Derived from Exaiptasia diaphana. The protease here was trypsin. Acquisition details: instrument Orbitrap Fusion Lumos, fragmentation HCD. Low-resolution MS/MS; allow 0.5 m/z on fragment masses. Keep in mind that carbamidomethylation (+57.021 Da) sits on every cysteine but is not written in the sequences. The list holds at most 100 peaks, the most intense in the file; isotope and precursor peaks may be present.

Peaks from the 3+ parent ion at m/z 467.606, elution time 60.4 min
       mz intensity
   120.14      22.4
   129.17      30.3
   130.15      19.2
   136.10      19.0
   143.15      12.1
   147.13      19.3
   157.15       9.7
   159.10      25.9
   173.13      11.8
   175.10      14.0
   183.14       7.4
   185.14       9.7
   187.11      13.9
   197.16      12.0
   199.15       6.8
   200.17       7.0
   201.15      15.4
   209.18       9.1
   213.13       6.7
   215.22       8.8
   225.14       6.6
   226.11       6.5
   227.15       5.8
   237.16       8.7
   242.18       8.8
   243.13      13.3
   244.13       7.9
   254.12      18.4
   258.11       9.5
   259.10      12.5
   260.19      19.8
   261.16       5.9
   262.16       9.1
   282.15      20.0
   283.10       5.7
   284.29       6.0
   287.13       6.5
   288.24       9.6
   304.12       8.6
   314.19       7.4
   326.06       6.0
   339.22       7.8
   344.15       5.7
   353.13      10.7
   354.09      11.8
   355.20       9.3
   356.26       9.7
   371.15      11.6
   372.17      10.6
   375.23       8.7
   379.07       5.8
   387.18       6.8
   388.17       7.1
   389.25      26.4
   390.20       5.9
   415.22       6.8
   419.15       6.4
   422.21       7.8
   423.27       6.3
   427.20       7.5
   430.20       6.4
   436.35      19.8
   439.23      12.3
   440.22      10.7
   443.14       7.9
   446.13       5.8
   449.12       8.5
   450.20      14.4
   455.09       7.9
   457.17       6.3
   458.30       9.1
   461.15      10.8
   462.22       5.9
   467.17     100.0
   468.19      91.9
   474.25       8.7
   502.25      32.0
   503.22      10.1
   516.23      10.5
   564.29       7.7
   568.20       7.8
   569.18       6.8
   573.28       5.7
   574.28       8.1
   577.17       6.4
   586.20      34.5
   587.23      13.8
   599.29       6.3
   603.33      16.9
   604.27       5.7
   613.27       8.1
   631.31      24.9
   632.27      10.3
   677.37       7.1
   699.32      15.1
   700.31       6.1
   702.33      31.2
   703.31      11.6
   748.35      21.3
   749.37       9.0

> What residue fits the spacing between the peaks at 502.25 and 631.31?
The difference is 129.06, which corresponds to glutamate (E), residue mass 129.04.

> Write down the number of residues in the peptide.
Peptide length = 12 residues.

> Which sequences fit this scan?
KNLTELAELELK
Certainty: 99%

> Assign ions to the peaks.
m/z 147.13: y1 +K
m/z 260.19: y2 +L
m/z 389.25: y3 +E
m/z 502.25: y4 +L
m/z 631.31: y5 +E
m/z 702.33: y6 +A
m/z 243.13: b2 +KN
m/z 356.26: b3 +L
m/z 457.17: b4 +T
m/z 586.20: b5 +E
m/z 699.32: b6 +L
m/z 450.20: b8(2+) +AE
m/z 613.27: y5-18
m/z 568.20: b5-18
m/z 390.20: y3 isotope
m/z 503.22: y4 isotope
m/z 587.23: b5 isotope
m/z 632.27: y5 isotope
m/z 700.31: b6 isotope
m/z 703.31: y6 isotope